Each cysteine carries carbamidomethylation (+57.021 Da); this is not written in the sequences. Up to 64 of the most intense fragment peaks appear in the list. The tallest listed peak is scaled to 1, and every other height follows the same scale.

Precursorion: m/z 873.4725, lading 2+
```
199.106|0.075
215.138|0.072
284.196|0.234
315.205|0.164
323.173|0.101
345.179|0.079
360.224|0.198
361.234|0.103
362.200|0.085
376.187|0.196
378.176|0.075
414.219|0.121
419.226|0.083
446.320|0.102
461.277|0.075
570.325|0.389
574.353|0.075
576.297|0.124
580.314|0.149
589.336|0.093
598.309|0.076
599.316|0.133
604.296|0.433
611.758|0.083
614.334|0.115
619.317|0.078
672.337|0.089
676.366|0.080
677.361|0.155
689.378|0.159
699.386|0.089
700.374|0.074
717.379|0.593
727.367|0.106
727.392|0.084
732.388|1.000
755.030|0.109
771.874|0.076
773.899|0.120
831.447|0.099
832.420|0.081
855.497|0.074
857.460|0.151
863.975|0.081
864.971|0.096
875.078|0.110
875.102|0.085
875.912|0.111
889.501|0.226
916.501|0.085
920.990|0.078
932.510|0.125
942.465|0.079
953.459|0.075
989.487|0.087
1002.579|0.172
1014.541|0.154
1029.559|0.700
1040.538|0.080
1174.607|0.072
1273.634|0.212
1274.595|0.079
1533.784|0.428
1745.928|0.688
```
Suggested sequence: VLFLDEPTVGVDVQSK, 99%
Mods: none | Molecular formula: C79H128N18O26 | Calculated mass: 1744.9247 Da | Precursor mass error: +3.3 ppm | Intensity explained: 51% | Neutral mass: 1744.930 Da
Peak annotations: PT internal = 199.106; y3-NH3 = 345.179; b3 = 360.224; y3 = 362.200; FLD internal = 376.187; y4 = 461.277; b5-H2O = 570.325; y5 = 576.297; b6 = 717.379; y7 = 732.388; y8 = 831.447; p-NH3 2+ = 864.971; y9 = 932.510; b9 = 1014.541; y10 = 1029.559; y12 = 1273.634; y14 = 1533.784; p = 1745.928

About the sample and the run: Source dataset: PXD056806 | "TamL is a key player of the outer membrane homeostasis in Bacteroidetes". This one is from Flavobacterium johnsoniae. Recorded for this sample: medium: CYE medium. For digestion, trypsin was used. Tandem mass spectra were obtained on timsTOF Pro.